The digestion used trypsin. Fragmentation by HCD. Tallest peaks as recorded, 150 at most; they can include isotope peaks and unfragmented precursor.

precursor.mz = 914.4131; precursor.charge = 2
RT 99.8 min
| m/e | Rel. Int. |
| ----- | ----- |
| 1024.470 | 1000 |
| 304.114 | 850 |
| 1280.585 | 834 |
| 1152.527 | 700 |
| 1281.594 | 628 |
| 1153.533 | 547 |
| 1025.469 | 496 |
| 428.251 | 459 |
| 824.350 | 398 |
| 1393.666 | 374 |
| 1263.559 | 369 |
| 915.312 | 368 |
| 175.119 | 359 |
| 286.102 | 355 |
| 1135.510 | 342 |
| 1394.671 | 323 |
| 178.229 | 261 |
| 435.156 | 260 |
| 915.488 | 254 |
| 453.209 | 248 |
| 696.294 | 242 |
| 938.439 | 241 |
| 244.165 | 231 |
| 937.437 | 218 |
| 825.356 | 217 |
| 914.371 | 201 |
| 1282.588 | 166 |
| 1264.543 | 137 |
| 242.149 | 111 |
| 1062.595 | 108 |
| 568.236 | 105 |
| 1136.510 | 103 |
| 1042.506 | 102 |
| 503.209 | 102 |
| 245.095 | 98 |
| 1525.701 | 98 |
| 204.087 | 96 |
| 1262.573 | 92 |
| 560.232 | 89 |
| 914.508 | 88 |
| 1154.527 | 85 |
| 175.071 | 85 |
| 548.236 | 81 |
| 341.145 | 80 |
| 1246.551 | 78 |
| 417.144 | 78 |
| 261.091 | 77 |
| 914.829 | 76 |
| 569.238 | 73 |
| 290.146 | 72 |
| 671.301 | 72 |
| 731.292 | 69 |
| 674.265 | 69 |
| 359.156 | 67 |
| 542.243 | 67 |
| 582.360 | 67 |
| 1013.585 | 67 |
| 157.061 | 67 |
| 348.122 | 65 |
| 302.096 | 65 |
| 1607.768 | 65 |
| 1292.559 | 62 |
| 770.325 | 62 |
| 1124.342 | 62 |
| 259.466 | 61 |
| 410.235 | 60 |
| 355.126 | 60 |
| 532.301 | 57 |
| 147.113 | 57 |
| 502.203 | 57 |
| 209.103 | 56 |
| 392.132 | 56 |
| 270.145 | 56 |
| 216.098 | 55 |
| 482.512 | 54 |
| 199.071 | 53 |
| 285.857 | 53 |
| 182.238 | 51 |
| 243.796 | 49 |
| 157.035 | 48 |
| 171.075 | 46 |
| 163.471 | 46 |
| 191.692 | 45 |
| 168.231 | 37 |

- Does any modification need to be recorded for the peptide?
  No, none.

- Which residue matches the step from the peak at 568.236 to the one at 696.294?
  Gap: 128.058 | Match: glutamine (Q) | Residue mass: 128.059

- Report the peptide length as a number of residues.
  Length: 15 residues.

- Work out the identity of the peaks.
  175.119	y1 +R
290.146	y2 +D
453.209	y3 +Y
568.236	y4 +D
696.294	y5 +Q
824.350	y6 +Q
937.437	y7 +L
1024.470	y8 +S
1152.527	y9 +Q
1280.585	y10 +Q
1393.666	y11 +L
175.071	b2 +SS
304.114	b3 +E
435.156	b4 +M
548.236	b5 +L
1135.510	y9-NH3
1262.573	y10-H2O
1263.559	y10-NH3
157.061	b2-H2O
286.102	b3-H2O
417.144	b4-H2O
216.098	internal-QS
242.149	internal-LQ
261.091	internal-EM
348.122	internal-SEM
569.238	y4 iso1
825.356	y6 iso1
938.439	y7 iso1
1025.469	y8 iso1
1136.510	y9-NH3 iso1
1153.533	y9 iso1
1154.527	y9 iso2
1281.594	y10 iso1
1282.588	y10 iso2
1394.671	y11 iso1

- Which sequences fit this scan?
  SSEMLQQSLQQDYDR
Posterior probability: 99%
Runners-up: none

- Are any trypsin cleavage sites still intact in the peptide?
  There are none.

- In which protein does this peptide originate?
  Lysine-rich nucleolar protein 1 (Knop1, Q9Z2Q2), residues 428 to 442.

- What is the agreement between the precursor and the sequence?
  Using the theoretical m/z of 914.4125, one obtains an error of +0.6 ppm.